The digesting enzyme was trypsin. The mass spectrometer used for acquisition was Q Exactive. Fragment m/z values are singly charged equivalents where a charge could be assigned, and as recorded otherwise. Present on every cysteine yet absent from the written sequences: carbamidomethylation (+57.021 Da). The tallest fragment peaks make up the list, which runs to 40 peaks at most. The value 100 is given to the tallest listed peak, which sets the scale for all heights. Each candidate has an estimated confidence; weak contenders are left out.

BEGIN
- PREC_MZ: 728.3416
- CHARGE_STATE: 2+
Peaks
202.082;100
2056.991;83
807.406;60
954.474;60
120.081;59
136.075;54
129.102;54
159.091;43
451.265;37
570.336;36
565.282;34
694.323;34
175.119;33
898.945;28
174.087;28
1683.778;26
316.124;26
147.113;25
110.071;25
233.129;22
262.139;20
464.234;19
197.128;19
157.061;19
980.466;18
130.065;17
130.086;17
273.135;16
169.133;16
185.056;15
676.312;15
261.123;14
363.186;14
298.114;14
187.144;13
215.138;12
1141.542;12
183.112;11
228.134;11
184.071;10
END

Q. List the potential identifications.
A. NSNWFIETTTDK - 99%

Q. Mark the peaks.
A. y1 = 147.113 | y2 = 262.139 | y3 = 363.186 | y4 = 464.234 | y5 = 565.282 | y6 = 694.323 | y7 = 807.406 | y8 = 954.474 | b2 = 202.082 | b3 = 316.124 | y1-H2O = 129.102 | y1-NH3 = 130.086 | y6-H2O = 676.312 | b2-H2O = 184.071 | b2-NH3 = 185.056 | b3-H2O = 298.114 | a2 = 174.087 | immonium F = 120.081 | immonium W = 159.091

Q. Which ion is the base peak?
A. The peak at m/z 202.082 belongs to b2, i.e. the first 2 residues (NS), charge 1+.